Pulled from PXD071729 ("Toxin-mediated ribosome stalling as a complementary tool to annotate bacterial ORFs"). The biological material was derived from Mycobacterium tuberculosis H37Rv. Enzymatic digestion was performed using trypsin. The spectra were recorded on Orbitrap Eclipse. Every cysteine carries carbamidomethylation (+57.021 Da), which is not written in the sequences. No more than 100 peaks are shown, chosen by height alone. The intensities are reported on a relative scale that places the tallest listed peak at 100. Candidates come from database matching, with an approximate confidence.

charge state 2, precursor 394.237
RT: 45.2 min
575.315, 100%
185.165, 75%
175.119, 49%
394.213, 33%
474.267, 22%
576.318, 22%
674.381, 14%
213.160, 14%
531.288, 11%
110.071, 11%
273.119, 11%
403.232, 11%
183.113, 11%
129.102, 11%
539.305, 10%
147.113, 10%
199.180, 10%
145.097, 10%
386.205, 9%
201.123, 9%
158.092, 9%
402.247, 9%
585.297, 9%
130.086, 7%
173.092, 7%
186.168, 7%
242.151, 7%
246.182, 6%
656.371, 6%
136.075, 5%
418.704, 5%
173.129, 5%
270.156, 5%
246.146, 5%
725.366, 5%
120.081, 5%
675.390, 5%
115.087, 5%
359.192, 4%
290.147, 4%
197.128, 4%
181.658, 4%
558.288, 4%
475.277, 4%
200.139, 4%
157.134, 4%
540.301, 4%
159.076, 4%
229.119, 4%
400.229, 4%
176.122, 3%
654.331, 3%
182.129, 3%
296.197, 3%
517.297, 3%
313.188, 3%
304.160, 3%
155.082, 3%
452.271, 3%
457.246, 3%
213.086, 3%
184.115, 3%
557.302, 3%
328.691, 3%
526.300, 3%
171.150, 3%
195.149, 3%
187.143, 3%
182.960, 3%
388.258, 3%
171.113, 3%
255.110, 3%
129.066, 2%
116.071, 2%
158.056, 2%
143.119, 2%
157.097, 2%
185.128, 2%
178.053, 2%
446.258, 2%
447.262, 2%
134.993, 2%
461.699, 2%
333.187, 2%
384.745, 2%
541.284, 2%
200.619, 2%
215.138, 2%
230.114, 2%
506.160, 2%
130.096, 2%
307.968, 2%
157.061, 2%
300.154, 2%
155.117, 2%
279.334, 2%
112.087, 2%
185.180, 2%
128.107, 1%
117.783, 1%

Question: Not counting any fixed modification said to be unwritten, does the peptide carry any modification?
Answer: The answer is no.

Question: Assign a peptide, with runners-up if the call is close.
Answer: LVTALDR
Estimated probability: 0.99
Other possibilities: none found

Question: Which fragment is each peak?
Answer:
ion	m/z
imm(R-NH3)	112.09
int TA-CO	145.10
int TA-H2O	155.08
int AL-CO	157.13
y1-NH3	158.09
int TA	173.09
int VT-CO	173.13
y1	175.12
y1+i	176.12
int VT-H2O	183.11
int VT-H2O+i	184.12
int AL	185.13
a2	185.17
a2+i	186.17
b2-H2O	195.15
int VT	201.12
b2	213.16
int LD	229.12
y2-NH3	273.12
y2	290.15
b3-H2O	296.20
int ALD	300.15
y6-H2O(2+)	328.69
y3-NH3	386.21
y3	403.23
y4-NH3	457.25
y4	474.27
y5-H2O	557.30
y5-NH3	558.29
y5	575.32
y5+i	576.32
y6-H2O	656.37
y6	674.38
y6+i	675.39
Probably mixed in: LLVEADHGAVR [z=3] - y4 402.25, y5 539.31, y6 654.33, y7 725.37